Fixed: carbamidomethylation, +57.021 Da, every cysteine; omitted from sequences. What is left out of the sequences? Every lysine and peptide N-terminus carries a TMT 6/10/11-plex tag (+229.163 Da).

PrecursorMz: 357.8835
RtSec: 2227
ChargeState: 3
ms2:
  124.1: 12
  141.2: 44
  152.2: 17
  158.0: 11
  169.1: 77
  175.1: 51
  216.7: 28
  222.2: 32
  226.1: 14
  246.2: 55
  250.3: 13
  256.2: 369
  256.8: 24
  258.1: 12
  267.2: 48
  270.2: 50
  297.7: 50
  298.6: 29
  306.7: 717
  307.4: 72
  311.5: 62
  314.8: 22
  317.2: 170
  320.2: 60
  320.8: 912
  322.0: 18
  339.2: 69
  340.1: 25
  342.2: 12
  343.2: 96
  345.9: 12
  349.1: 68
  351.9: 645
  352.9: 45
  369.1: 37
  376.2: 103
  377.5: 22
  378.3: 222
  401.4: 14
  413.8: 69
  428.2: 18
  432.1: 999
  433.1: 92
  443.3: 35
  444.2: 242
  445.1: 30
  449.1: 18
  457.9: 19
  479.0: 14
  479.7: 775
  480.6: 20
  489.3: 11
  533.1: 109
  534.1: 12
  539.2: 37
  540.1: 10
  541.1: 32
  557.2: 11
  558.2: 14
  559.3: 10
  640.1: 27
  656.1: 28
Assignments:
mz,ion
175.1,y1 +R
246.2,y2 +A
320.8,y6 2+
378.3,y7 2+ +D
317.2,b1 +S
432.1,b2 +D
413.8,b6 2+
351.9,parent-H2O 3+
433.1,b2 isotope
Sequences that fit:
1. SDPALLAR, likely
Measured neutral mass: 1070.629 Da

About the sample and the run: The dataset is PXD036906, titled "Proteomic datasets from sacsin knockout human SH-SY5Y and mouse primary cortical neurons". Organism of origin: Mus musculus. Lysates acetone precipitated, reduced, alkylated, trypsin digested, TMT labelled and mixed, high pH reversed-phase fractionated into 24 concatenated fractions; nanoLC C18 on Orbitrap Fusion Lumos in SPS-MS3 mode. Cleavage enzyme: trypsin. Which fragmentation method? CID. MS2 resolution: low (0.5 m/z tolerance).